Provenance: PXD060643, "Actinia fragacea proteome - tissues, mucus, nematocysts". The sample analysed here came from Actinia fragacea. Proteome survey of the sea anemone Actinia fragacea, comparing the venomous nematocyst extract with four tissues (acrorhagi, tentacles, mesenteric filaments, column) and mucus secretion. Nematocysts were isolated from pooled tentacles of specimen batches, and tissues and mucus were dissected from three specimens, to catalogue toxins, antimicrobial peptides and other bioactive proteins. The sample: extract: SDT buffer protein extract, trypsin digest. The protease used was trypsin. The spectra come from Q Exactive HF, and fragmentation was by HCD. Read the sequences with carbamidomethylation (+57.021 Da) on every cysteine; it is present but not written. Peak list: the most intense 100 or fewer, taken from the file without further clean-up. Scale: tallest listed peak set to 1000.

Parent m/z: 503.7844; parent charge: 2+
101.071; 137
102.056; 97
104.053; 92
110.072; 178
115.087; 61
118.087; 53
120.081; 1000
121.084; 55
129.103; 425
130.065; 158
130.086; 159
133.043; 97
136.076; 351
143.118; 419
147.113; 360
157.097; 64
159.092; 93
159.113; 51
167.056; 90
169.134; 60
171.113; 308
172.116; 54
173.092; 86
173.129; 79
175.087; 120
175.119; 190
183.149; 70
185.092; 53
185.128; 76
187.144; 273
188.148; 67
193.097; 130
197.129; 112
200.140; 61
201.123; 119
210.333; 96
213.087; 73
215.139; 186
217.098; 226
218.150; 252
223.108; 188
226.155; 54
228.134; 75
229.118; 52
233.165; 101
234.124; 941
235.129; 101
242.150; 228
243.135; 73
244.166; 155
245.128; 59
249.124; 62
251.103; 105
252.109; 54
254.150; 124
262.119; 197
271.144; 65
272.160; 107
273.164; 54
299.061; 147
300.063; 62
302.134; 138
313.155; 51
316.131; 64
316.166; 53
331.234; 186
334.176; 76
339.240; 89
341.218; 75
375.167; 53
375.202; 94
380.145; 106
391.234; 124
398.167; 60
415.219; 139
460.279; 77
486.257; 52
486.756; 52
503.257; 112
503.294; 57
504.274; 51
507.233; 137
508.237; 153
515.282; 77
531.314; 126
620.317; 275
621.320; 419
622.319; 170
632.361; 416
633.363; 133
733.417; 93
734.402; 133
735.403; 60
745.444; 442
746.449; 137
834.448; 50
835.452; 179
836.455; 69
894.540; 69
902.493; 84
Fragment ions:
- y1 +K, 147.113
- y2 +A, 218.150
- y3 +L, 331.234
- y4 +E, 460.279
- y5 +A, 531.314
- y6 +T, 632.361
- y7 +L, 745.444
- b2 +NF, 262.119
- b3 +L, 375.202
- y1-H2O, 129.103
- y1-NH3, 130.086
- y2-H2O, 200.140
- y2-NH3, 201.123
- a2, 234.124
- int TAE, 302.134
- int LTAE, 415.219
- immonium E, 102.056
- immonium F, 120.081
- immonium F isotope, 121.084
- a2 isotope, 235.129
- y6 isotope, 633.363
- y7 isotope, 746.449
Match: NFLTAELAK
Confidence: 0.99
Other contenders: none found
Mods: none
Formula: C46H75N11O14
Bonds covered: 7 of 8
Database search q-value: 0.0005
Neutral mass: 1005.554 Da
Order not fixed by the main ion series: N1-F2